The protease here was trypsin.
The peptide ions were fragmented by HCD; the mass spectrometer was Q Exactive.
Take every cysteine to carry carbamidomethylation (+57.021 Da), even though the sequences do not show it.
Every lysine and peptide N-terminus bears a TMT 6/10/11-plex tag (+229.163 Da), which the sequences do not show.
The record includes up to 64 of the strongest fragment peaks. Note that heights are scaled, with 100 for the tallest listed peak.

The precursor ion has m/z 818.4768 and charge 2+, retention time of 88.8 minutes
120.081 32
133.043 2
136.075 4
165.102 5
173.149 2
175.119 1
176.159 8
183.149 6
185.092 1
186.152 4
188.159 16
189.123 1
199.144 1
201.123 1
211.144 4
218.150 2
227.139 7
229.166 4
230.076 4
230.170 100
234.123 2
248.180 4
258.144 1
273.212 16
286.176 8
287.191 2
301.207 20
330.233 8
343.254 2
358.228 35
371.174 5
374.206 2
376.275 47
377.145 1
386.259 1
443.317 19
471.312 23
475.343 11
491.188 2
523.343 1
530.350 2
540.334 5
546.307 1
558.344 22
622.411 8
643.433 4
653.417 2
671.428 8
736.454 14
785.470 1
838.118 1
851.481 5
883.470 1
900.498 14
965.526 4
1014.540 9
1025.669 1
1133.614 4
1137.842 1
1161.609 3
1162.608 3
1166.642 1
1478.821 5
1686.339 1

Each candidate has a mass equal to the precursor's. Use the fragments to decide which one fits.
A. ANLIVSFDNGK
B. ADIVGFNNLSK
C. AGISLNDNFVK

C; AGISLNDNFVK. Tally of matched b and y ions: 2 for A, 2 for B and 15 for C.

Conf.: very strong
What each peak is: 120.081: immonium F; 201.123: int(IS); 230.076: int(ND); 230.170: cleaved tag; 258.144: int(GIS); 273.212: a1; 301.207: b1; 330.233: a2; 358.228: b2; 376.275: y1; 377.145: int(DNF); 443.317: a3; 471.312: b3; 475.343: y2; 491.188: int(NDNF); 530.350: a4; 540.334: b4-H2O; 558.344: b4; 622.411: y3; 643.433: a5; 653.417: b5-H2O; 671.428: b5; 736.454: y4; 785.470: b6; 851.481: y5; 883.470: b7-NH3; 900.498: b7; 965.526: y6; 1014.540: b8; 1133.614: a9; 1161.609: b9; 1162.608: b9 13C